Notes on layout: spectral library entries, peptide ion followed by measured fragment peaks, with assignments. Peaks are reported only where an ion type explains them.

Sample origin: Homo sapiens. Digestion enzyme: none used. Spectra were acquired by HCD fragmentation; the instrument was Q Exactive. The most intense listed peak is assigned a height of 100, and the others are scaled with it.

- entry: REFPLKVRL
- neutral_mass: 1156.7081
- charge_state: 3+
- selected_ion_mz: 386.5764
# peak_mz,intensity (%),Ion
84.045,15,Imm-E-H2O
84.081,31,Imm-K-NH3
86.097,100,Imm-L/I
102.055,14,Imm-E
120.081,32,Imm-F
132.102,24,y1
286.155,9,b2
405.224,8,a3
433.219,62,b3
515.369,40,y4
615.361,11,a5
628.451,13,y5
643.344,10,b5
Match probability: 98%

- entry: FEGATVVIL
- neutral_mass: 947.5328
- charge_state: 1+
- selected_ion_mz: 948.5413
# peak_mz,intensity (%),Ion
72.082,10,Imm-V
86.097,33,Imm-L/I
120.081,17,Imm-F
245.186,8,y2
277.118,20,b2
300.191,20,int TVV
329.182,17,int GATV
334.139,25,b3
377.183,11,a4
405.176,22,b4
488.213,34,b5-H2O
506.225,16,b5
577.298,22,a6
587.282,100,b6-H2O
605.293,51,b6
676.366,13,a7
686.350,62,b7-H2O
704.361,28,b7
799.435,17,b8-H2O
817.446,7,b8
Match probability: 99%